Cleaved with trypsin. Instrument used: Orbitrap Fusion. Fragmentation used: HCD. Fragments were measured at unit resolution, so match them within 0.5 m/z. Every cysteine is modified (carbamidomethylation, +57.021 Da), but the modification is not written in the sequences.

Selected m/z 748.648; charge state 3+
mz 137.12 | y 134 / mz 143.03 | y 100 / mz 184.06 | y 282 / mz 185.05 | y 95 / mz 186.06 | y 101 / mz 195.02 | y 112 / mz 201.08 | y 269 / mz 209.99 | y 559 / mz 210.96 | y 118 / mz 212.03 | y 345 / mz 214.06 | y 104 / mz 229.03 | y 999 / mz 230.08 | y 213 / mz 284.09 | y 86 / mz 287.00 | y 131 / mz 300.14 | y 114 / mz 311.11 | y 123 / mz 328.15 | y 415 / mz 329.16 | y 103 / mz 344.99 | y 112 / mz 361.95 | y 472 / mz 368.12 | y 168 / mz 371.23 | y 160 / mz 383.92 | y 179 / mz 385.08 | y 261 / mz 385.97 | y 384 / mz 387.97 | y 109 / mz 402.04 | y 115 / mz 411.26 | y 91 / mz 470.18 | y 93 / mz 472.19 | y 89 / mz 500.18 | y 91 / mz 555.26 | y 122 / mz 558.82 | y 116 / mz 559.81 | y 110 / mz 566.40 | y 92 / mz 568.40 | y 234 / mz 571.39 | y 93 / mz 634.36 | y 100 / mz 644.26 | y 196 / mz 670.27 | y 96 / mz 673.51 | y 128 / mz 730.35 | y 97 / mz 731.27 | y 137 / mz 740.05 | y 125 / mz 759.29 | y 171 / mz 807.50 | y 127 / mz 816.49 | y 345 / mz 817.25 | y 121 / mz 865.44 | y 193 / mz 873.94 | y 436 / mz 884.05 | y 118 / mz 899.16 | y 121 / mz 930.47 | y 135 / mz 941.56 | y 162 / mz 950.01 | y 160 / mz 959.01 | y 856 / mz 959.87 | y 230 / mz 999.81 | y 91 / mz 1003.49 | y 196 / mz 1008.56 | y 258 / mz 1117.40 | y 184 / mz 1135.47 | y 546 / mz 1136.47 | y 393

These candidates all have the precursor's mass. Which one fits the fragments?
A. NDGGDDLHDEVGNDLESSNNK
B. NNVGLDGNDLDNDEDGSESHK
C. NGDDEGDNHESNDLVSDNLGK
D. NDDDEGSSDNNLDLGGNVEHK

It's B: NNVGLDGNDLDNDEDGSESHK.

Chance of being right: 0.99
Ions assigned: 186.06 [y3++], 201.08 [a2], 212.03 [b2-NH3], 229.03 [b2], 284.09 [y2], 300.14 [a3], 311.11 [b3-NH3], 328.15 [b3], 368.12 [b4-NH3], 371.23 [y3], 385.08 [b4], 500.18 [y4], 555.26 [b11-H2O++], 644.26 [y6], 670.27 [b7], 673.51 [y12++], 731.27 [y13++], 759.29 [y7], 816.49 [y15++], 873.94 [y16++], 930.47 [y17++], 950.01 [y18-H2O++], 959.01 [y18++], 1003.49 [y9], 1008.56 [y19++], 1117.40 [y10]